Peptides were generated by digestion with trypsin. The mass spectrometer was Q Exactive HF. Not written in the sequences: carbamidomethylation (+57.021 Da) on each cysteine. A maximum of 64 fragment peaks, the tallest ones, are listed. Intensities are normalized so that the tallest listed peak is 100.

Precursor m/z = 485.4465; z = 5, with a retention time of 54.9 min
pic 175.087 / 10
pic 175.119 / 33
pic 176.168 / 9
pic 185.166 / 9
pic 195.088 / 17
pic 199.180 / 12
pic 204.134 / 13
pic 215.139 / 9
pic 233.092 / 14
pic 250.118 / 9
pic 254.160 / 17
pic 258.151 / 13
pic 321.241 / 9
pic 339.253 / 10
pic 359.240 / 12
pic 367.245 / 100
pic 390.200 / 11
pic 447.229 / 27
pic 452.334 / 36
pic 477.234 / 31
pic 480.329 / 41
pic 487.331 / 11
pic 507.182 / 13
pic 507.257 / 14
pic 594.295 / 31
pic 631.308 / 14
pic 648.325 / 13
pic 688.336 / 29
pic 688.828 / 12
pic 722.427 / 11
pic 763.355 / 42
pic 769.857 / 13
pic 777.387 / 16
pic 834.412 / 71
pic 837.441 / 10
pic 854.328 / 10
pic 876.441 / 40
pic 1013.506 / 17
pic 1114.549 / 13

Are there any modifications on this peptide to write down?
No, there is none to report.

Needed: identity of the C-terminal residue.
That is arginine (R).

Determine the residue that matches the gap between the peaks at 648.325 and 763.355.
A gap of 115.030 fits aspartate (D), residue mass 115.027.

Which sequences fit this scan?
1) RPLIQNYYNFTHIDDEKTR, 0.99

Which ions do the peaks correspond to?
y1 175.119, b2 254.160, y2-H2O 258.151, a3 339.253, b3 367.245, a4 452.334, b4 480.329, y8^2 507.257, y10^2 631.308, y5 648.325, y11^2 688.336, b6 722.427, y6 763.355, y12^2 769.857, y7 876.441, y8 1013.506, y9 1114.549